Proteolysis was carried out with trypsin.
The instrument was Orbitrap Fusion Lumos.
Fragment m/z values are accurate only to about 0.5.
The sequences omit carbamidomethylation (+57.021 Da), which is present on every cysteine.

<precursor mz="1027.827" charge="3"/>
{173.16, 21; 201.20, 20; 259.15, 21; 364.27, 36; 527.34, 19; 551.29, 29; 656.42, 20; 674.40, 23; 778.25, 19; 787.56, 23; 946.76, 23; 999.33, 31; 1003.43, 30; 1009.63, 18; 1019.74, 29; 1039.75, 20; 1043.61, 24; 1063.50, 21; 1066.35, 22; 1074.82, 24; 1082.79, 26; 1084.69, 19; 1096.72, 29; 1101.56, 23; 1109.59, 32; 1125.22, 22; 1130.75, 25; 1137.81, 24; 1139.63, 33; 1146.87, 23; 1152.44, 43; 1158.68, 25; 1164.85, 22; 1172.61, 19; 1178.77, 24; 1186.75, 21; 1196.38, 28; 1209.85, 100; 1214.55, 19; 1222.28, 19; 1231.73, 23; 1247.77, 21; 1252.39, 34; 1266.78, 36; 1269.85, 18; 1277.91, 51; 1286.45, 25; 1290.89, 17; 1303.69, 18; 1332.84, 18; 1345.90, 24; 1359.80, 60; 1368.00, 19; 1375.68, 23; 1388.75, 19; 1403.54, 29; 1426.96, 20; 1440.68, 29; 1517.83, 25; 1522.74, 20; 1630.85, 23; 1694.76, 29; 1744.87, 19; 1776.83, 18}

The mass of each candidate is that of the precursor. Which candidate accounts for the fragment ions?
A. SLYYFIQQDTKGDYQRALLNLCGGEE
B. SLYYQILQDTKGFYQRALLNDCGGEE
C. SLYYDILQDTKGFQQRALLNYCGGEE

A
Number of matched b and y ions: 21 for A, 12 for B and 11 for C.

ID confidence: almost certain, 99%
Explained peaks: y5+ (551.29); y7+ (778.25); y11+ (1231.73); y12+ (1359.80); y13+ (1522.74); y15+ (1694.76); y22++ (1277.91); b2+ (201.20); b3+ (364.27); b4+ (527.34); b5+ (674.40); b6+ (787.56); b8+ (1043.61); b9+ (1158.68); b17++ (1039.75); b19++ (1152.44); b20++ (1209.85); b24++ (1403.54); y2-H2O+ (259.15); b5-H2O+ (656.42); a2+ (173.16)